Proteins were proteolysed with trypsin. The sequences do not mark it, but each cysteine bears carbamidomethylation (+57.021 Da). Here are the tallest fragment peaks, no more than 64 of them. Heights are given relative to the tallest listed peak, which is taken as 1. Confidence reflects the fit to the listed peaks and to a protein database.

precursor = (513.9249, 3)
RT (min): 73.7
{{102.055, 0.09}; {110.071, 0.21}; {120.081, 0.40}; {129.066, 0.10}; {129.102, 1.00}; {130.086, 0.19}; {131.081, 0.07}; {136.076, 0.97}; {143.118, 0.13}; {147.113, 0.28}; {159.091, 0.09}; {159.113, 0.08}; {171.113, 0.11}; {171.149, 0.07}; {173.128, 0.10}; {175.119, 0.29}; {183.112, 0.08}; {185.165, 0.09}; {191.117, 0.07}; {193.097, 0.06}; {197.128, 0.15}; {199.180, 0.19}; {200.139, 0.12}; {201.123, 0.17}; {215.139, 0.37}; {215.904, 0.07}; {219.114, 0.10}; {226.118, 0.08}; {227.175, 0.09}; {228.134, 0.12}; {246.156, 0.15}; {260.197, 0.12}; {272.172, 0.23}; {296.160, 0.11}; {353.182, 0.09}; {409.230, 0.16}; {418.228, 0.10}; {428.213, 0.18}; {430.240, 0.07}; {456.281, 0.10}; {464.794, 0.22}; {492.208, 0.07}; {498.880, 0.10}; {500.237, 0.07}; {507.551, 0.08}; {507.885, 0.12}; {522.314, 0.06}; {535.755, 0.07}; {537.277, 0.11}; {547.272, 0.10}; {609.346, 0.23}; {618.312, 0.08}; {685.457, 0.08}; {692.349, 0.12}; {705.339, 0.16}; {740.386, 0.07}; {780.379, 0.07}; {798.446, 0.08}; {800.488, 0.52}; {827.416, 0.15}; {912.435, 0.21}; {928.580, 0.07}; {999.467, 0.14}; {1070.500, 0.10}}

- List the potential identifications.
  #1 DIAAVAGDSMSIHPR (prob. 0.99)

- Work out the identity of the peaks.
  110.071: imm H; 175.119: y1; 201.123: a2; 272.172: y2; 353.182: b4-H2O; 409.230: y3; 500.237: y9++; 522.314: y4; 535.755: y10++; 609.346: y5; 740.386: y6; 827.416: y7; 999.467: y9; 1070.500: y10